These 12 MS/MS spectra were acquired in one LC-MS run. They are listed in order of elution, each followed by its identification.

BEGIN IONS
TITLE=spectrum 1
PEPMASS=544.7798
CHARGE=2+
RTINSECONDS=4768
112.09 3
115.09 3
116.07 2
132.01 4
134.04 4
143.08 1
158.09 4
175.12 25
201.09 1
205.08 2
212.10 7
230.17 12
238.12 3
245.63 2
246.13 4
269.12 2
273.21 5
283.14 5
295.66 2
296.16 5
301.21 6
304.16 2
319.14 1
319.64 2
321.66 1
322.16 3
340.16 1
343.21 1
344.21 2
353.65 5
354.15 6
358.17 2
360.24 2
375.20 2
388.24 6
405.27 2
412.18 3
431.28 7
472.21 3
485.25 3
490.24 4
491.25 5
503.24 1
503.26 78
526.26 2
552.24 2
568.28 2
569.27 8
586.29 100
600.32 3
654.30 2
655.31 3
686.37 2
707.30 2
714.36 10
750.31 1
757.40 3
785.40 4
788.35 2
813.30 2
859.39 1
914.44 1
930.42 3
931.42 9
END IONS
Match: (+229.16)-ASDPNAER (0.99)
Modified residues: a TMT 6/10/11-plex tag on the N-terminus | Molecular formula: C41[13C]4H74N13[15N]O17 | Precursor mass error: -1.0 ppm | Share of listed intensity explained: 74%
Peak assignments: 175.12: y1; 304.16: y2; 375.20: y3; 586.29: y5; 788.35: y7; 301.21: b1; 388.24: b2; 503.26: b3; 600.32: b4; 714.36: b5; 785.40: b6; 914.44: b7; 158.09: y1-NH3; 358.17: y3-NH3; 472.21: y4-NH3; 568.28: y5-H2O; 569.27: y5-NH3; 485.25: b3-H2O; 273.21: a1; 360.24: a2; 686.37: a5; 757.40: a6; 201.09: internal-AE; 212.10: internal-PN; 283.14: internal-PNA; 412.18: internal-PNAE; 112.09: immonium R-NH3; 230.17: cleaved tag

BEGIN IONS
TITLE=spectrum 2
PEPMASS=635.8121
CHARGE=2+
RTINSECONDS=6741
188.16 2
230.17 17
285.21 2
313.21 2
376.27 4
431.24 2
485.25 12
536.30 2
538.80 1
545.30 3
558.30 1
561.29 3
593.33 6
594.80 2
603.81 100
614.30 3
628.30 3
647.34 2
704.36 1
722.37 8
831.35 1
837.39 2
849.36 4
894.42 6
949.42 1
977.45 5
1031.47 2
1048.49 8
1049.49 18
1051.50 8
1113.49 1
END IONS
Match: (+229.16)-M(+15.99)GDEGC(+57.02)K(+229.16) (0.90)
Modified residues: a TMT 6/10/11-plex tag on the N-terminus, oxidation on M1, carbamidomethylation on C6 and a TMT 6/10/11-plex tag on K7 | Molecular formula: C45[13C]8H89N11[15N]2O18S2 | Precursor mass error: -0.2 ppm | Share of listed intensity explained: 70%
Peak assignments: 376.27: y1; 536.30: y2; 593.33: y3; 722.37: y4; 837.39: y5; 894.42: y6; 704.36: y4-H2O; 485.25: b3-CH4SO; 614.30: b4-CH4SO; 831.35: b6-CH4SO; 603.81: p-CH4SO 2+; 230.17: cleaved tag

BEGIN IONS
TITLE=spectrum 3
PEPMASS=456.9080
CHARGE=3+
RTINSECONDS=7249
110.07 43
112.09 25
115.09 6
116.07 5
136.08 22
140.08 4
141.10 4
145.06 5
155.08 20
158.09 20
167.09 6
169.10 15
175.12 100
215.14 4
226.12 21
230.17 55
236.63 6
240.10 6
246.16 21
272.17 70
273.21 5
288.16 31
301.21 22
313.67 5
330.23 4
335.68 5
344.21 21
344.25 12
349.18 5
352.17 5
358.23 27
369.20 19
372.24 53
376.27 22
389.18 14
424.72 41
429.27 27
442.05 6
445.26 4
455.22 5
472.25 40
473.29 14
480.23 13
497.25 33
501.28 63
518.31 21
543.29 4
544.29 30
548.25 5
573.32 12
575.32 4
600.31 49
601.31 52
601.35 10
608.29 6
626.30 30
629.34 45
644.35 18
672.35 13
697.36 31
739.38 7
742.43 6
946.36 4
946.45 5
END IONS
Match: (+229.16)-QADGAPGAPAER (0.99)
Modified residues: a TMT 6/10/11-plex tag on the N-terminus | Molecular formula: C54[13C]4H94N17[15N]O20 | Precursor mass error: +1.9 ppm | Share of listed intensity explained: 42%
Peak assignments: 175.12: y1; 472.25: y4; 236.63: y4 2+; 543.29: y5; 600.31: y6; 697.36: y7; 349.18: y7 2+; 358.23: b1; 429.27: b2; 544.29: b3; 601.31: b4; 672.35: b5; 158.09: y1-NH3; 455.22: y4-NH3; 330.23: a1; 573.32: a4; 644.35: a5; 226.12: internal-GAP; 112.09: immonium R-NH3; 230.17: cleaved tag

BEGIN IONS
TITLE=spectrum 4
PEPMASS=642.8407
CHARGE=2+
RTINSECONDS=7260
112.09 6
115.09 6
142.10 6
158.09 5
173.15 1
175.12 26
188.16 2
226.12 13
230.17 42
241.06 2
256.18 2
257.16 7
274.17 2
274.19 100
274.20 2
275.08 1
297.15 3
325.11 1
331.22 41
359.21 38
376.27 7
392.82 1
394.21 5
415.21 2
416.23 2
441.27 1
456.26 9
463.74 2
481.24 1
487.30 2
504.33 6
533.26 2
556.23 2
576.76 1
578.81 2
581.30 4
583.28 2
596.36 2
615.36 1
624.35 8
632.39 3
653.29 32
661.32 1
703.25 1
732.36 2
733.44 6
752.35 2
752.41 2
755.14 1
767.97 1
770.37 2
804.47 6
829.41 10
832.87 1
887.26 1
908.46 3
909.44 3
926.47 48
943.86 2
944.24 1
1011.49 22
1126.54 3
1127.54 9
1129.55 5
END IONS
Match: (+229.16)-EPPAQSGDVR (0.99)
Modified residues: a TMT 6/10/11-plex tag on the N-terminus | Molecular formula: C51[13C]4H90N15[15N]O19 | Precursor mass error: -0.3 ppm | Share of listed intensity explained: 73%
Peak assignments: 175.12: y1; 274.19: y2; 533.26: y5; 661.32: y6; 732.36: y7; 829.41: y8; 415.21: y8 2+; 926.47: y9; 463.74: y9 2+; 359.21: b1; 456.26: b2; 624.35: b4; 752.41: b5; 1011.49: b8; 158.09: y1-NH3; 256.18: y2-H2O; 257.16: y2-NH3; 908.46: y9-H2O; 909.44: y9-NH3; 331.22: a1; 596.36: a4; 297.15: internal-PAQ; 394.21: internal-PPAQ; 481.24: internal-PPAQS; 556.23: internal-PAQSGD; 112.09: immonium R-NH3; 230.17: cleaved tag

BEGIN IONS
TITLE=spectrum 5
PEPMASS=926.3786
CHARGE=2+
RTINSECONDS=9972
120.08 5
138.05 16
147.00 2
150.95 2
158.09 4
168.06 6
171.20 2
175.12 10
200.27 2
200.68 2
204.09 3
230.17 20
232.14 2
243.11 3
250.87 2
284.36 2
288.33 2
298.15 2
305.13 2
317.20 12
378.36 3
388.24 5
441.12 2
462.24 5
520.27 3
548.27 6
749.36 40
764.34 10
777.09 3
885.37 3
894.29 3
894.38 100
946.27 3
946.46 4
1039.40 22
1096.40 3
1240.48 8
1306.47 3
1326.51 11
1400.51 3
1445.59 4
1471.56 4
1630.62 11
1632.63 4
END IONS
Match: (+229.16)-SAC(+57.02)SEC(+57.02)DGTEFM(+15.99)GR (0.99)
Modified residues: a TMT 6/10/11-plex tag on the N-terminus, carbamidomethylation on C3, carbamidomethylation on C6 and oxidation on M12 | Molecular formula: C69[13C]4H115N20[15N]O29S3 | Precursor mass error: -0.5 ppm | Share of listed intensity explained: 74%
Peak assignments: 175.12: y1; 232.14: y2; 317.20: b1; 388.24: b2; 548.27: b3; 764.34: b5; 1039.40: b7; 1326.51: b10; 158.09: y1-NH3; 462.24: y4-CH4SO; 749.36: y7-CH4SO; 1240.48: y11-CH4SO; 1400.51: y12-CH4SO; 1471.56: y13-CH4SO; 520.27: a3; 894.38: p-CH4SO 2+; 120.08: immonium F; 230.17: cleaved tag

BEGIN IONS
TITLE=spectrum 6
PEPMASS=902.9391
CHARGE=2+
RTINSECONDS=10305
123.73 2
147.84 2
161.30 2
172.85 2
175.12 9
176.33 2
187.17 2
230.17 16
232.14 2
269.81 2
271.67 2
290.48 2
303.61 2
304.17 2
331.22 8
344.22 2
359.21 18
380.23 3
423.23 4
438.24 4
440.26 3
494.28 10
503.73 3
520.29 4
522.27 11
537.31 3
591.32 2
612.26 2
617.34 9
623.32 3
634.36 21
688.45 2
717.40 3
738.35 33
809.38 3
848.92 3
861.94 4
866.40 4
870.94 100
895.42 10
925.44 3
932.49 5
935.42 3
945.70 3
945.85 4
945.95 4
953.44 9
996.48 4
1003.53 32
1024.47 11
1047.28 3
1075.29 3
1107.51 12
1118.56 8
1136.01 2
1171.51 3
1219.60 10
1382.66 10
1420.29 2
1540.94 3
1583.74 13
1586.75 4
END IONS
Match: (+229.16)-EYTDAGSAM(+15.99)PPPPAR (0.99)
Modified residues: a TMT 6/10/11-plex tag on the N-terminus and oxidation on M9 | Molecular formula: C75[13C]4H122N19[15N]O26S | Precursor mass error: -1.5 ppm | Share of listed intensity explained: 79%
Peak assignments: 175.12: y1; 440.26: y4; 537.31: y5; 634.36: y6; 359.21: b1; 522.27: b2; 623.32: b3; 738.35: b4; 809.38: b5; 866.40: b6; 953.44: b7; 1024.47: b8; 1171.51: b9; 423.23: y4-NH3; 520.29: y5-NH3; 617.34: y6-NH3; 717.40: y7-CH4SO; 932.49: y10-CH4SO; 1003.53: y11-CH4SO; 1118.56: y12-CH4SO; 1219.60: y13-CH4SO; 1382.66: y14-CH4SO; 935.42: b7-H2O; 1107.51: b9-CH4SO; 331.22: a1; 494.28: a2; 925.44: a7; 996.48: a8; 870.94: p-CH4SO 2+; 230.17: cleaved tag

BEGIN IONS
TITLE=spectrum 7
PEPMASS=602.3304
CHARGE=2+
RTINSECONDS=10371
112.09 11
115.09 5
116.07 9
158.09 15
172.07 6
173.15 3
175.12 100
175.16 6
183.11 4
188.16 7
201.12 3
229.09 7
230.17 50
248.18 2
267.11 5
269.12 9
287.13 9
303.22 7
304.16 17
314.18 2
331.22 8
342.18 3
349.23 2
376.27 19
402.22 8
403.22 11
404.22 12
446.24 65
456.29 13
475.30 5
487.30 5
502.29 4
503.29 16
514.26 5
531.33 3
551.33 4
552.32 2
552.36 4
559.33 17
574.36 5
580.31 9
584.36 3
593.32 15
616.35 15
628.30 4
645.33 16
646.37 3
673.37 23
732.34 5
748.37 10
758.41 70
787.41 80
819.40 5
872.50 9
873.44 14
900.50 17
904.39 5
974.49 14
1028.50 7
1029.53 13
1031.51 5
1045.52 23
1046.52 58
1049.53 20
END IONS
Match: (+229.16)-TDIGGNIER (0.99)
Modified residues: a TMT 6/10/11-plex tag on the N-terminus | Molecular formula: C47[13C]4H87N14[15N]O18 | Precursor mass error: +0.4 ppm | Share of listed intensity explained: 64%
Peak assignments: 175.12: y1; 304.16: y2; 645.33: y6; 758.41: y7; 873.44: y8; 331.22: b1; 446.24: b2; 559.33: b3; 616.35: b4; 673.37: b5; 787.41: b6; 900.50: b7; 1029.53: b8; 158.09: y1-NH3; 287.13: y2-NH3; 514.26: y4-NH3; 628.30: y6-NH3; 303.22: a1; 531.33: a3; 872.50: a7; 593.32: p-H2O 2+; 172.07: internal-GN; 229.09: internal-GGN; 342.18: internal-IGGN; 112.09: immonium R-NH3; 230.17: cleaved tag

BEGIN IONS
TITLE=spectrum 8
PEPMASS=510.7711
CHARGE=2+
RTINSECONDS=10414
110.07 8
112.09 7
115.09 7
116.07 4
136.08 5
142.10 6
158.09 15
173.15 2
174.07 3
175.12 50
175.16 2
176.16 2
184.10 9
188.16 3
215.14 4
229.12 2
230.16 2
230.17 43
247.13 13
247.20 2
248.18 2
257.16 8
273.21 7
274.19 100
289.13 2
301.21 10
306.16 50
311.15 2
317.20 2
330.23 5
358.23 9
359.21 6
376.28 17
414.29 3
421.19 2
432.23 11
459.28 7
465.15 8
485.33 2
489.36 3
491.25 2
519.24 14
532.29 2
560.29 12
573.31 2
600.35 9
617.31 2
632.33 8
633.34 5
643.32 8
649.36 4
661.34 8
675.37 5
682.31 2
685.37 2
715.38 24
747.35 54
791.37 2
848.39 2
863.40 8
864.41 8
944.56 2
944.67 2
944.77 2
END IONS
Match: (+229.16)-ALADDMR (0.95)
Modified residues: a TMT 6/10/11-plex tag on the N-terminus | Molecular formula: C39[13C]4H74N11[15N]O14S | Precursor mass error: +0.4 ppm | Share of listed intensity explained: 36%
Peak assignments: 175.12: y1; 306.16: y2; 421.19: y3; 301.21: b1; 414.29: b2; 485.33: b3; 600.35: b4; 715.38: b5; 158.09: y1-NH3; 289.13: y2-NH3; 273.21: a1; 112.09: immonium R-NH3; 230.17: cleaved tag

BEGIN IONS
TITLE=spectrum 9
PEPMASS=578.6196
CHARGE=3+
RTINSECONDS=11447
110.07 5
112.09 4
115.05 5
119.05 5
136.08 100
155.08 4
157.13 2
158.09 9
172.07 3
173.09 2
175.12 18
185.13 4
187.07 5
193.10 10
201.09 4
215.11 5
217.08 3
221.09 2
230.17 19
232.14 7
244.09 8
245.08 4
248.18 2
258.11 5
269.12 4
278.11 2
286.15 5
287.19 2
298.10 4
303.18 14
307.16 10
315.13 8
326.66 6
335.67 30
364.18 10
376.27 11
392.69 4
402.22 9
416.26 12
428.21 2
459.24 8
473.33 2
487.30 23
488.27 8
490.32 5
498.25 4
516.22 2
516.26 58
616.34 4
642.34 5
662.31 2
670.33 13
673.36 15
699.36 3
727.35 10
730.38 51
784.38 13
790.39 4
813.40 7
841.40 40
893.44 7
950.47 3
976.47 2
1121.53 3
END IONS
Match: (+229.16)-GDGGPGGGGYGGEALAGR (0.99)
Modified residues: a TMT 6/10/11-plex tag on the N-terminus | Molecular formula: C69[13C]4H113N22[15N]O26 | Precursor mass error: +2.2 ppm | Share of listed intensity explained: 83%
Peak assignments: 175.12: y1; 232.14: y2; 303.18: y3; 416.26: y4; 487.30: y5; 616.34: y6; 673.36: y7; 730.38: y8; 893.44: y9; 950.47: y10; 1121.53: y13; 287.19: b1; 402.22: b2; 459.24: b3; 516.26: b4; 670.33: b6; 727.35: b7; 784.38: b8; 841.40: b9; 158.09: y1-NH3; 215.11: y2-NH3; 286.15: y3-NH3; 498.25: b4-H2O; 488.27: a4; 642.34: a6; 699.36: a7; 813.40: a9; 115.05: internal-GG; 155.08: internal-GP; 157.13: internal-AL-CO; 172.07: internal-GGG; 173.09: internal-EA-CO; 185.13: internal-AL; 187.07: internal-GE; 193.10: internal-GY-CO; 201.09: internal-EA; 221.09: internal-GY; 244.09: internal-GGE; 258.11: internal-GEA; 269.12: internal-GGPG; 278.11: internal-GGY; 315.13: internal-GGEA; 112.09: immonium R-NH3; 136.08: immonium Y; 230.17: cleaved tag

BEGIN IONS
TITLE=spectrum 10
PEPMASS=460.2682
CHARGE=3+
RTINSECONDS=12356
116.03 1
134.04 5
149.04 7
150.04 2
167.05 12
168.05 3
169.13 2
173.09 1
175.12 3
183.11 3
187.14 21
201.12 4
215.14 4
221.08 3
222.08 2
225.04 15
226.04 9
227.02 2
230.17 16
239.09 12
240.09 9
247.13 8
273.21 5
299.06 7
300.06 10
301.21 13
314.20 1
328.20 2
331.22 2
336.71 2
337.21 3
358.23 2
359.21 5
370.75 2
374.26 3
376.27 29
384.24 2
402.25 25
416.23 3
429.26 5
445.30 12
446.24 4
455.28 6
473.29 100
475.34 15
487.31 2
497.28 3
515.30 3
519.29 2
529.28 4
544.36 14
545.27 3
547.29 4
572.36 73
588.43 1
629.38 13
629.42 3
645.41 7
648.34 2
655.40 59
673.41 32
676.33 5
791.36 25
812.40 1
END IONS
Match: (+229.16)-ESTEDLVK(+229.16) (0.90)
Modified residues: a TMT 6/10/11-plex tag on the N-terminus and a TMT 6/10/11-plex tag on K8 | Molecular formula: C54[13C]8H105N11[15N]2O21 | Precursor mass error: +5.1 ppm | Share of listed intensity explained: 17%
Peak assignments: 376.27: y1; 475.34: y2; 588.43: y3; 359.21: b1; 446.24: b2; 547.29: b3; 676.33: b4; 791.36: b5; 529.28: b3-H2O; 331.22: a1; 519.29: a3; 648.34: a4; 230.17: cleaved tag

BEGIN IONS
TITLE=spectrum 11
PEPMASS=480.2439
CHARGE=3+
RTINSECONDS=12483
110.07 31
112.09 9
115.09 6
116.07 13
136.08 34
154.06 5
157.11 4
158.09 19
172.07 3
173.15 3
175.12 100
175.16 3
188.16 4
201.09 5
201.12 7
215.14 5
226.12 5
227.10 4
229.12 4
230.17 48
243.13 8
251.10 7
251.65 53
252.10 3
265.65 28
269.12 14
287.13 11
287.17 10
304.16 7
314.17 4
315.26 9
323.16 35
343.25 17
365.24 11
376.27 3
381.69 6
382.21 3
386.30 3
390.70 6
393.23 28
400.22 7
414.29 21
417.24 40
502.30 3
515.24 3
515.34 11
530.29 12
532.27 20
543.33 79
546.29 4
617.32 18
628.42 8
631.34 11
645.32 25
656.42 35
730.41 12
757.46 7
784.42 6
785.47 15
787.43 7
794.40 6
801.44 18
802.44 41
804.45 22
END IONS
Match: (+229.16)-YHDYVDLER (0.99)
Modified residues: a TMT 6/10/11-plex tag on the N-terminus | Molecular formula: C62[13C]4H96N15[15N]O20 | Precursor mass error: +0.5 ppm | Share of listed intensity explained: 53%
Peak assignments: 175.12: y1; 304.16: y2; 417.24: y3; 532.27: y4; 631.34: y5; 794.40: y6; 393.23: b1; 530.29: b2; 265.65: b2 2+; 645.32: b3; 323.16: b3 2+; 157.11: y1-H2O; 158.09: y1-NH3; 287.13: y2-NH3; 400.22: y3-NH3; 515.24: y4-NH3; 365.24: a1; 502.30: a2; 617.32: a3; 201.12: internal-DL-CO; 215.14: internal-LE-CO; 229.12: internal-DL; 243.13: internal-LE; 110.07: immonium H; 112.09: immonium R-NH3; 136.08: immonium Y; 230.17: cleaved tag

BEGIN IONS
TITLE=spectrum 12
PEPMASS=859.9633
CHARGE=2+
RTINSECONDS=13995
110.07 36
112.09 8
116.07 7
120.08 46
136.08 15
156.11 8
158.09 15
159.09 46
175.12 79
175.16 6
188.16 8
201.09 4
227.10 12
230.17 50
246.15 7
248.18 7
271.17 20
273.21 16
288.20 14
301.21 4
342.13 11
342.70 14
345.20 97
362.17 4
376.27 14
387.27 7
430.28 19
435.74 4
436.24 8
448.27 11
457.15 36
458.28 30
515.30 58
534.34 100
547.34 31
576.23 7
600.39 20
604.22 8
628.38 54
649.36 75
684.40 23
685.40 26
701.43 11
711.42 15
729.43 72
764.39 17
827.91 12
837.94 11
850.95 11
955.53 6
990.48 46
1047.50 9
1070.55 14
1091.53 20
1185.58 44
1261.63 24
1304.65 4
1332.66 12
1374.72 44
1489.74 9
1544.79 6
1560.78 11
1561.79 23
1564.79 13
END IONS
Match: (+229.16)-DLGLTPEDDFVLR (0.99)
Modified residues: a TMT 6/10/11-plex tag on the N-terminus | Molecular formula: C74[13C]4H124N17[15N]O25 | Precursor mass error: +1.8 ppm | Share of listed intensity explained: 74%
Peak assignments: 175.12: y1; 288.20: y2; 387.27: y3; 534.34: y4; 649.36: y5; 764.39: y6; 990.48: y8; 1091.53: y9; 1261.63: y11; 1374.72: y12; 345.20: b1; 458.28: b2; 515.30: b3; 628.38: b4; 729.43: b5; 955.53: b7; 1070.55: b8; 1185.58: b9; 1332.66: b10; 1544.79: b12; 158.09: y1-NH3; 271.17: y2-NH3; 711.42: b5-H2O; 430.28: a2; 600.39: a4; 701.43: a5; 1304.65: a10; 850.95: p-H2O 2+; 227.10: internal-PE; 342.13: internal-PED; 362.17: internal-DFV; 457.15: internal-PEDD; 604.22: internal-PEDDF; 112.09: immonium R-NH3; 120.08: immonium F; 230.17: cleaved tag

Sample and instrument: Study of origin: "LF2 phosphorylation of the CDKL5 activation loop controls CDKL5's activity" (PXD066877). Sample: Chlamydomonas reinhardtii. Experimental condition: method: TMT 6-plex, Q Exactive Plus. Digest: trypsin. Fragmentation = HCD.